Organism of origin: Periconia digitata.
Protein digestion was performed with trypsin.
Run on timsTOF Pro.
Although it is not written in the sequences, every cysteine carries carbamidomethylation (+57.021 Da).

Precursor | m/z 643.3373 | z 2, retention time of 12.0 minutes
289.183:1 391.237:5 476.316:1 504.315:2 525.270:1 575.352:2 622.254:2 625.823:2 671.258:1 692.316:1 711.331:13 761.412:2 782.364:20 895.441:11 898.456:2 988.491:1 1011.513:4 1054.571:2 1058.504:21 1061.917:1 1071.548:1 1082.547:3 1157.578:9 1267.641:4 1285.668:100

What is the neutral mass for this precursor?
With 1.00728 as the proton mass, (m/z − 1.00728) × 2 = 1284.660 Da.

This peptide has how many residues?
Length: 12 residues.

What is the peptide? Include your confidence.
KVYIAGESYAGK (near certain, 99%)

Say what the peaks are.
1285.668 [precursor], 1058.504 [y10], 782.364 [y8], 711.331 [y7], 895.441 [y9], 1157.578 [y11], 391.237 [b3], 1011.513 [b9], 1082.547 [b10], 504.315 [b4], 761.412 [b7], 575.352 [b5], 525.270 [y5]

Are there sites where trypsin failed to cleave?
Yes: after K1 (1 in all).

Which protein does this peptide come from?
Carboxypeptidase (PDIGIT_LOCUS6610, A0A9W4UCM6), residues 206 to 217.

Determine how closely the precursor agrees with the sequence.
The expected m/z is 643.3430, making the error -8.8 ppm.

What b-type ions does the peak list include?
b3, b4, b5, b7, b9 and b10.